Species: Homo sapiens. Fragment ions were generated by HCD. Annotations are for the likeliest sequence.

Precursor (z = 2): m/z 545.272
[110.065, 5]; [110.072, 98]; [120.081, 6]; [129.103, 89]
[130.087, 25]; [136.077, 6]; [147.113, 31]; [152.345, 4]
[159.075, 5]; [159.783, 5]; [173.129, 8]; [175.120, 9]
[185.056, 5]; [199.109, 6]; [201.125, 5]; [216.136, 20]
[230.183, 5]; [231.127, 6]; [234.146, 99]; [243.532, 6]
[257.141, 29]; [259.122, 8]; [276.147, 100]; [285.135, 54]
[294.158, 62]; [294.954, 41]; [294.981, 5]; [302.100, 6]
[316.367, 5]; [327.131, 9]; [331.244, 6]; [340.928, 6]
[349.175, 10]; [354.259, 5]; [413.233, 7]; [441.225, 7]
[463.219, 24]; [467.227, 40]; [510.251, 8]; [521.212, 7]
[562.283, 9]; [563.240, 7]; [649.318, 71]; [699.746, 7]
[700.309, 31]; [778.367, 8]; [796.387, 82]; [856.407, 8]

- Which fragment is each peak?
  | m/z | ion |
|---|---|
| 110.072 | Imm-H |
| 120.081 | Imm-F |
| 129.103 | a2 |
| 130.087 | y1-NH3 |
| 147.113 | y1 |
| 216.136 | y2-H2O |
| 234.146 | y2 |
| 257.141 | internal HF-CO |
| 276.147 | b3-H2O |
| 285.135 | internal HF |
| 294.158 | b3 |
| 349.175 | y3 |
| 413.233 | a4 |
| 441.225 | b4 |
| 463.219 | y4 |
| 467.227 | y8^2 |
| 510.251 | b5-H2O |
| 562.283 | y5 |
| 649.318 | y6 |
| 796.387 | y7 |

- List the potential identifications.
  GVHFSVNDSK
ID confidence: 99%

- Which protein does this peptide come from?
  Histone-lysine N-methyltransferase SETD1A (SETD1A, O15047), residues 44 to 53.